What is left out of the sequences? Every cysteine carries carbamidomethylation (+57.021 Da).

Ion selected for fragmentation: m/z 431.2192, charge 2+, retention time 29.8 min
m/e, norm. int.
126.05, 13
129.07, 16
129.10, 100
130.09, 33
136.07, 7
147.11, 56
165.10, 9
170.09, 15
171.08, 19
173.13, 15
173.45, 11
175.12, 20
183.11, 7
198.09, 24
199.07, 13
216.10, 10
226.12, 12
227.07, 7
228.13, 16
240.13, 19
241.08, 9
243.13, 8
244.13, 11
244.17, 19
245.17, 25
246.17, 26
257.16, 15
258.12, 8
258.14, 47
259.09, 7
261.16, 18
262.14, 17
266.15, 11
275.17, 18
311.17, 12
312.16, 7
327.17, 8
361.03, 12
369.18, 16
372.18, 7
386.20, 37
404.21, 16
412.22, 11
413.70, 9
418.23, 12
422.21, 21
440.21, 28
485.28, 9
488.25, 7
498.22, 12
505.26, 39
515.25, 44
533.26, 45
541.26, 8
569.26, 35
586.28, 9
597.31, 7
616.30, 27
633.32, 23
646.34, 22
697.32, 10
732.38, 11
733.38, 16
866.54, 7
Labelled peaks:
ion	m/z
y(1)	147.11
y(2)	275.17
y(3)	404.21
y(4)	533.26
y(5)	646.34
y(6)	733.38
b(2)	216.10
y(1)-H2O	129.10
y(1)-NH3	130.09
y(2)-H2O	257.16
y(2)-NH3	258.14
y(3)-H2O	386.20
y(4)-H2O	515.25
b(2)-H2O	198.09
b(2)-NH3	199.07
b(3)-H2O	311.17
b(3)-NH3	312.16
b(4)-H2O	440.21
b(5)-H2O	569.26
b(6)-H2O	697.32
p-H2O++	422.21
int(EE-H2O)	241.08
int(LE)	243.13
int(EE)	259.09
int(LEE)	372.18
Sequence: QSLEEQK
Estimated probability: 0.99
PTMs: none; Backbone bonds with an ion: 6 of 6; Protein: Structural maintenance of chromosomes protein 1A (SMC1A, Q14683); Position in protein: 447-453; Residues whose order the peaks leave open: none

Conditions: This one is from Homo sapiens. Sample conditions: strain: HEK293T; material: cells; genotype: 3x-FLAG empty vector; treatment: anti-FLAG pull-down; extract: anti-FLAG immunoprecipitation. Proteins were digested with trypsin. MS/MS on Orbitrap Fusion, fragmentation by HCD.